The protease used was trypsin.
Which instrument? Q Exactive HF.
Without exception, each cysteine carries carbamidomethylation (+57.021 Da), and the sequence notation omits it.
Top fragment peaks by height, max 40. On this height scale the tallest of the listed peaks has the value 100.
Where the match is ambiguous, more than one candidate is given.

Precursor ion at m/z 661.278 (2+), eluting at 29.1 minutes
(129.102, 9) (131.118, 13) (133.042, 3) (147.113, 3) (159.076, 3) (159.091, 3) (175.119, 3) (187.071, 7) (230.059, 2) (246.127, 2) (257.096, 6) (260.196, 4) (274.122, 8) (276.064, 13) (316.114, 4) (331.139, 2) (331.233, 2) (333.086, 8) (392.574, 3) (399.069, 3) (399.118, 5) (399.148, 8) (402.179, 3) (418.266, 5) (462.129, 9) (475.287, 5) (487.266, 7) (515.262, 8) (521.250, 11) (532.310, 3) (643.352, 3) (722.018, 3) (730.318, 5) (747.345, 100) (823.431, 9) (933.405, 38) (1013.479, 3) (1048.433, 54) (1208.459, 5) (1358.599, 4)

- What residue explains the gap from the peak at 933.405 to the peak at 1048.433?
  The gap is 115.028, which matches aspartate (D), residue mass 115.027.

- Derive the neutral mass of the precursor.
  That works out to 1320.541 Da: (m/z − 1.00728) × 2.

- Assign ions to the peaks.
  175.12 -> y1 +R | 521.25 -> y4 +MNT | 747.35 -> y6 +PE | 933.41 -> y8 +GE | 1048.43 -> y9 +D | 1208.46 -> y10 +C | 274.12 -> b2 +IC | 730.32 -> y6-NH3 | 246.13 -> a2 | 159.08 -> internal GE-CO | 187.07 -> internal GE | 276.06 -> internal CD | 333.09 -> internal CDG | 399.15 -> internal DGEP | 462.13 -> internal CDGE | 133.04 -> immonium C(cam)

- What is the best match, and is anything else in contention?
  - ICDGEPEMNTR	0.99

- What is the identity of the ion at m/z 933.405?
  At m/z 933.405: y8, corresponding to the last 8 residues (GEPEMNTR), charge 1+.

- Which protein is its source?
  Nuclear migration protein nudC (G4LYV3), residues 251 to 261.